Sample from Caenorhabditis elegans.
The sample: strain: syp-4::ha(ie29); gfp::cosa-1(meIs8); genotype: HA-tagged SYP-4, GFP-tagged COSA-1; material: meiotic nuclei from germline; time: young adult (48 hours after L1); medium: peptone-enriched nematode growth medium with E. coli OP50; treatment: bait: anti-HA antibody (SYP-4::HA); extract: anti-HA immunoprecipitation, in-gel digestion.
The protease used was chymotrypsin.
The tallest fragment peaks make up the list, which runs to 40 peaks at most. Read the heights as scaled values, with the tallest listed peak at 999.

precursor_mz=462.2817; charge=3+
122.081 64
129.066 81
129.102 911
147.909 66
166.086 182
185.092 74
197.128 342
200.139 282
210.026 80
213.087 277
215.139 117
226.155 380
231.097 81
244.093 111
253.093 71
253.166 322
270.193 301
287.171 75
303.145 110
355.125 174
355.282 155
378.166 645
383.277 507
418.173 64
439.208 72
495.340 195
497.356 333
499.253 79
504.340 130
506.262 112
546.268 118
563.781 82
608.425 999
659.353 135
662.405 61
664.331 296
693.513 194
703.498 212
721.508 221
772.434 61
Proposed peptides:
1. IRLPKISAKPDF	99%
Formula: C65H109N17O16
Mass error: -0.4 ppm
Intensity explained: 63%
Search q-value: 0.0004
Specificity: one end was not made by the enzyme
Order not shown by the fragments: I1-R2, P4-K5, S7-A8, P10-D11
Ions assigned:
y1	166.09
int. PD-28	185.09
int. AK	200.14
int. PD	213.09
int. PK	226.16
b2-17	253.17
b2	270.19
int. SAK	287.17
a3	355.28
y3	378.17
b3	383.28
b9-18^2	495.34
b9^2	504.34
y4	506.26
b5	608.43
y6	664.33
a6	693.51
b6-18	703.50
b6	721.51